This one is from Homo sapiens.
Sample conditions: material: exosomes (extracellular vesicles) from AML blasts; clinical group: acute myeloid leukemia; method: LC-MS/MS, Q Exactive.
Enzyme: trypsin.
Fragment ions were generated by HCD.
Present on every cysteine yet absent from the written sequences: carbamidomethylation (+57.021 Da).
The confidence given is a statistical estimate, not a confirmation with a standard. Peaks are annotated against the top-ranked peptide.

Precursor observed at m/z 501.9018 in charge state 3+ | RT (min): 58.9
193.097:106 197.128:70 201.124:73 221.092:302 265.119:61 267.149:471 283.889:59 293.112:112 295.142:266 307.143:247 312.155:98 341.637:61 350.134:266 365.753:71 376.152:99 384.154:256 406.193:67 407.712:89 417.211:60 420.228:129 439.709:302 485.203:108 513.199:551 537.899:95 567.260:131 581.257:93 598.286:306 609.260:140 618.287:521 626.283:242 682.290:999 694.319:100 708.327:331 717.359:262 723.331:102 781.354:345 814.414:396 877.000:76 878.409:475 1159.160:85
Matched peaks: 307.143 is y2 +CK | 420.228 is y3 +L | 567.260 is y4 +M(+15.99) | 682.290 is y5 +D | 781.354 is y6 +V | 878.409 is y7 +P | 439.709 is y7²⁺ | 221.092 is b2 +YG | 384.154 is b3 +Y | 513.199 is b4 +E | 626.283 is b5 +I | 723.331 is b6 +P | 618.287 is y5-CH4SO | 717.359 is y6-CH4SO | 814.414 is y7-CH4SO | 407.712 is y7-CH4SO²⁺ | 193.097 is a2 | 485.203 is a4 | 598.286 is a5 | 197.128 is int PV | 265.119 is int YE-CO | 293.112 is int YE | 312.155 is int PVD | 350.134 is int GYE | 376.152 is int DM(+15.99)L
First choice: YGYEIPVDM(+15.99)LCK (almost certain)
Modified residues: oxidation on M9
Molecular formula: C67H102N14O21S2
Monoisotopic mass: 1502.6785 Da
Intensity explained: 76%
Bond coverage: 9 of 11
From protein: Proteasome subunit alpha type-6 (PSMA6, P60900)
Position in protein: 105-116
Stretches of unproven order: Y1-G2, C11-K12